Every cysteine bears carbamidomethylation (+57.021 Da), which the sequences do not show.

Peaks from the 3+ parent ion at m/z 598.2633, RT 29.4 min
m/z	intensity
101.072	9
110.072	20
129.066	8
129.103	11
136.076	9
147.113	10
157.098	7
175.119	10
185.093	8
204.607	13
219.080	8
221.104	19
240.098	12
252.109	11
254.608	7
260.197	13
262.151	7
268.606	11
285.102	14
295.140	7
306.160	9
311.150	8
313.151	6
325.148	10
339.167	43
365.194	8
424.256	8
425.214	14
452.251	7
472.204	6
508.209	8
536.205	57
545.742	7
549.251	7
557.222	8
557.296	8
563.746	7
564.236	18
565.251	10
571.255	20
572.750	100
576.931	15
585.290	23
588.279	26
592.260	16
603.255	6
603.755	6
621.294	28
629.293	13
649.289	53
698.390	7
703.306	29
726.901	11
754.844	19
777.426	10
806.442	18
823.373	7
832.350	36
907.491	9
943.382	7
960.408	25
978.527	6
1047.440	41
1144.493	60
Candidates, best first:
1) M(+15.99)HGGHLPSQEDYYSR (0.99)
Modified residues: oxidation on M1 | Formula: C76H109N23O26S | Monoisotopic mass: 1791.7635 Da | Precursor error: +2.6 ppm | Protein match: Arginine-glutamic acid dipeptide repeats protein (RERE, Q9P2R6) | Protein positions: 1543-1557 | Taxon: Homo sapiens | Observed mass: 1791.768 Da | Order not shown by the fragments: G3-H5
Marked peaks: 101.072: imm. Q | 110.072: imm. H | 136.076: imm. Y | 157.098: int PS-CO | 175.119: y1 | 185.093: int PS | 221.104: b2-CH4SO | 252.109: int HGG | 262.151: y2 | 268.606: b5 2+ | 285.102: b2 | 295.140: int PSQ-H2O | 313.151: int PSQ | 325.148: b6 2+ | 365.194: int GGHL | 425.214: y3 | 472.204: b5-CH4SO | 508.209: a5 | 536.205: b5 | 545.742: b10 2+ | 549.251: y14 3+ | 557.222: int PSQED | 563.746: y9-H2O 2+ | 564.236: y9-NH3 2+ | 571.255: y4-NH3 | 572.750: y9 2+ | 576.931: precursor-CH4SO 3+ | 585.290: b6-CH4SO | 588.279: y4 | 592.260: precursor-H2O 3+ | 603.255: b11 2+ | 603.755: b11 2+ 13C | 621.294: a6 | 629.293: y10 2+ | 649.289: b6 | 703.306: y5 | 754.844: y13 2+ | 823.373: y14 2+ | 832.350: y6 | 943.382: y7-NH3 | 960.408: y7 | 1047.440: y8 | 1144.493: y9

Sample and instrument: Organism of origin: Homo sapiens. Sample conditions: strain: U2OS; material: cells; method: Q Exactive HF; fraction: F1. MS2 fragmentation method: HCD.